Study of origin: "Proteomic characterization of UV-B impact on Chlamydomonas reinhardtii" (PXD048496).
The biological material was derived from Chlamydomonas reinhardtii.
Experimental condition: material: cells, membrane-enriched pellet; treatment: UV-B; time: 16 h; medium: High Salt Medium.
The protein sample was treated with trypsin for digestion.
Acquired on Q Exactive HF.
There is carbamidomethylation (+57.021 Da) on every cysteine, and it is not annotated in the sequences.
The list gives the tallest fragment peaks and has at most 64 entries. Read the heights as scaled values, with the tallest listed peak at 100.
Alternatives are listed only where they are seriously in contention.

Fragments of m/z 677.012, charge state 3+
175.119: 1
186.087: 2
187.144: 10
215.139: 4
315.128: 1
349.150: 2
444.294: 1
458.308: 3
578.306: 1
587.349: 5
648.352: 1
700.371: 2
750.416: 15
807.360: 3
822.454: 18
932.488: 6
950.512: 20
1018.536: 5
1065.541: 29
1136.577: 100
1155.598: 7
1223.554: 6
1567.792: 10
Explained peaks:
186.09  b2
349.15  b3
578.31  y10^2
648.35  y6
1018.54  y9
1155.60  y10
1567.79  y14
Leading candidate: GQYLPDVTHEQLSTDVVK (90%)
Theoretical neutral mass: 2028.0164 Da; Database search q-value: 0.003; Taxon: Chlamydomonas reinhardtii; Peptide ends: one end was not made by the enzyme; Residues whose order the peaks leave open: G1-Q2, P5-T8, E10-L12, S13-K18